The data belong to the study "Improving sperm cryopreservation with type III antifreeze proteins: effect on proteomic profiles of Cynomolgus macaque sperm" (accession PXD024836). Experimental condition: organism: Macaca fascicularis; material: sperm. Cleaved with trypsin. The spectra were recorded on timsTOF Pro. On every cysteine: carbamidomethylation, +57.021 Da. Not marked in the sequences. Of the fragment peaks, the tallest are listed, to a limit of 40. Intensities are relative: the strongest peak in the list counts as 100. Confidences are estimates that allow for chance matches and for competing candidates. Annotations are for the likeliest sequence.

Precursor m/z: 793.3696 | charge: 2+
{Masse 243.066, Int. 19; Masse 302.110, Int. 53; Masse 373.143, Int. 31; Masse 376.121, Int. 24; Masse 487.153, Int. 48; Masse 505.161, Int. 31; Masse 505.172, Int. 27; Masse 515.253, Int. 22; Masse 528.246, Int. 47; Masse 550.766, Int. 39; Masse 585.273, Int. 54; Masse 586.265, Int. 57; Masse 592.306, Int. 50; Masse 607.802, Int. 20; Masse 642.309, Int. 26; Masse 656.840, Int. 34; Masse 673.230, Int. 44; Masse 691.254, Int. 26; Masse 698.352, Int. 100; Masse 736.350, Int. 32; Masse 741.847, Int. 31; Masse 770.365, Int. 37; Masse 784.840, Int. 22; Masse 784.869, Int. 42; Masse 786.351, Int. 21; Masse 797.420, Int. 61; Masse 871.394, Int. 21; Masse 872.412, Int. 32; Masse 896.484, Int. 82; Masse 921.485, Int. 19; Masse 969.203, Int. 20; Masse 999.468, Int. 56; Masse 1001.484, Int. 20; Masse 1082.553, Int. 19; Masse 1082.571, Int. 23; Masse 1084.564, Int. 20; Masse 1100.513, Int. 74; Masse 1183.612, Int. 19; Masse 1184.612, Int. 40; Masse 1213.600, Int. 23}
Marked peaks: 642.309: y5; 770.365: y6 +Q; 999.468: y8 +QT; 1100.513: y9 +T; 550.766: y9^2; 1213.600: y10 +L; 302.110: b2 +WD; 373.143: b3 +A
Candidate peptides: {"WDALTQTQAMHQR": "99%"}
Modifications: none
Calculated mass: 1584.7467 Da
Precursor error: -13.9 ppm
Bonds covered: 6 of 12
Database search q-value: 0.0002
Order not fixed by the main ion series: W1-D2, Q6-T7, A9-R13